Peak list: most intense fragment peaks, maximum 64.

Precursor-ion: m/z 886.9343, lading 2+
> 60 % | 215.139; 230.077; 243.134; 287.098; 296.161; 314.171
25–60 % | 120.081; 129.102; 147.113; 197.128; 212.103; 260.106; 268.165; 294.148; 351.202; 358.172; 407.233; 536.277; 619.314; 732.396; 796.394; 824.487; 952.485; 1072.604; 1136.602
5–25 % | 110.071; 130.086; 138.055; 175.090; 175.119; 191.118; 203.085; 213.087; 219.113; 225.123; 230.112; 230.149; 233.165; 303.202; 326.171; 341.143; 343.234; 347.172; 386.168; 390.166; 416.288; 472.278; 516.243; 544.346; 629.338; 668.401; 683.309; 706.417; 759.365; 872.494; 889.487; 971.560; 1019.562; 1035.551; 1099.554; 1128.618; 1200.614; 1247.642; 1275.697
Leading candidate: ELAMQTFGVLM(+15.99)ELM(+15.99)K
P(correct): 99%
PTMs: oxidation on M11 and oxidation on M14; Molecular formula: C77H129N17O24S3; Precursor mass error: -1.0 ppm; Share of listed intensity explained: 50%; Backbone bonds with an ion: 10 of 14; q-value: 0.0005; Measured neutral mass: 1771.854 Da
Assignments: 120.081 [immonium F], 129.102 [y1-H2O], 130.086 [y1-NH3], 147.113 [y1], 215.139 [a2], 225.123 [b2-H2O], 230.149 [y2-CH4SO], 243.134 [b2], 294.148 [y2], 296.161 [b3-H2O], 314.171 [b3], 343.234 [y3-CH4SO], 407.233 [y3], 472.278 [y4-CH4SO], 536.277 [y4], 619.314 [y5-CH4SO], 683.309 [y5], 732.396 [y6-CH4SO], 796.394 [y6], 952.485 [y8], 1035.551 [y9-CH4SO], 1099.554 [y9], 1136.602 [y10-CH4SO]

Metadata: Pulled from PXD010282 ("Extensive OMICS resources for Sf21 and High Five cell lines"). Species in the dataset: Spodoptera frugiperda and Trichoplusia ni. Sample details: strain: Sf21; material: cells; extract: tryptic peptides, high pH reversed-phase prefractionated; method: MaxQuant Andromeda peak list, HCD FTMS. The digesting enzyme was trypsin. The peak lists were processed by MaxQuant, which moves fragments of known charge to their 1+ m/z.